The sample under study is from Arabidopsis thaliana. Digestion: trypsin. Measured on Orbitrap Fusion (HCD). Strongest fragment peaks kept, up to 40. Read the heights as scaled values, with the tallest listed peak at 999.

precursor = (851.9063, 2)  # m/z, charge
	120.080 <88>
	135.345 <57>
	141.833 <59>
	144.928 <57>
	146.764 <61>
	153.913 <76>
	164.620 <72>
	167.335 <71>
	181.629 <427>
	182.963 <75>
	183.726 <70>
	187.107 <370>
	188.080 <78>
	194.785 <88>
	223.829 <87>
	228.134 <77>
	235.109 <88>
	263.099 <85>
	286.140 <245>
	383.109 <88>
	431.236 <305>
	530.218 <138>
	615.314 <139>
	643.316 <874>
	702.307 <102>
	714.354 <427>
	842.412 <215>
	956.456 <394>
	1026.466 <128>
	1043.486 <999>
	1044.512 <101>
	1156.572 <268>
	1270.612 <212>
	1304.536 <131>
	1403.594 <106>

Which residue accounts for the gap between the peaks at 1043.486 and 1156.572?
gap=113.086; residue=leucine or isoleucine (L/I); residue mass=113.084

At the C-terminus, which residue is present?
Arginine, written R.

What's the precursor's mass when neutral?
1701.798 Da [(m/z − 1.00728) × 2].

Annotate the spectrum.
F immonium 120.08
internal NL 228.13
b3 286.14
y4 431.24
y6 643.32
y7 714.35
y8 842.41
y9 956.46
y10-NH3 1026.47
y10 1043.49
y11 1156.57
y12 1270.61

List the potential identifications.
VADFNLSNQAPDNAAR, probability 0.99

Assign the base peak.
mz=1043.486; ion=y10; description=the last 10 residues (SNQAPDNAAR), charge 1+

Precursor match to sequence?
Against the calculated m/z of 851.9108, the error is -5.3 ppm.